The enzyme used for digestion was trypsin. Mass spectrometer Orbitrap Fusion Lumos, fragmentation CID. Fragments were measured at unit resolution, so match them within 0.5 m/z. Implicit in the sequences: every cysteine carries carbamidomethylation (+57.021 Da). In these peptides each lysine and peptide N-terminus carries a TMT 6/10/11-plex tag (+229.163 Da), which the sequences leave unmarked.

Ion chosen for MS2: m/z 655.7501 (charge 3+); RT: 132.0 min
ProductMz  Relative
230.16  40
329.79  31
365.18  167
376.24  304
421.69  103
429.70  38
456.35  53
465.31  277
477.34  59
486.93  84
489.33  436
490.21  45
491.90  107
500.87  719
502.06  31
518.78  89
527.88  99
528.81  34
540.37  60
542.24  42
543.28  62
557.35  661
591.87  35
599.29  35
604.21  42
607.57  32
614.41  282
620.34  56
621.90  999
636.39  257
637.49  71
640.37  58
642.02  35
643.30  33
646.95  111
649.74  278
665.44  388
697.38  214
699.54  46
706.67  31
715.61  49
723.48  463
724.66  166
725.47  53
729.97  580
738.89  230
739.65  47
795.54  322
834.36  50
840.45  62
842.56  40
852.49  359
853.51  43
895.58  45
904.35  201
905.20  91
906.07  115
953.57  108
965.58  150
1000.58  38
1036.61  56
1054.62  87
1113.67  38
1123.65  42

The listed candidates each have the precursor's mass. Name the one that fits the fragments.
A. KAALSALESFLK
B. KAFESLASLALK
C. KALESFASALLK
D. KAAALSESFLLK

Answer: A
The b and y ions that match come to 23 for A, 6 for B, 7 for C and 10 for D.

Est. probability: 99%
Peaks accounted for: 376.24 y1, 489.33 y2, 636.39 y3, 723.48 y4, 852.49 y5, 965.58 y6, 1036.61 y7, 518.78 y7(2+), 1123.65 y8, 329.79 b2(2+), 365.18 b3(2+), 842.56 b4, 421.69 b4(2+), 465.31 b5(2+), 1000.58 b6, 500.87 b6(2+), 1113.67 b7, 557.35 b7(2+), 621.90 b8(2+), 665.44 b9(2+), 738.89 b10(2+), 795.54 b11(2+), 640.37 b2-H2O, 491.90 b6-H2O(2+), 729.97 b10-H2O(2+), 649.74 precursor-H2O(3+), 490.21 y2 13C, 637.49 y3 13C, 724.66 y4 13C, 853.51 y5 13C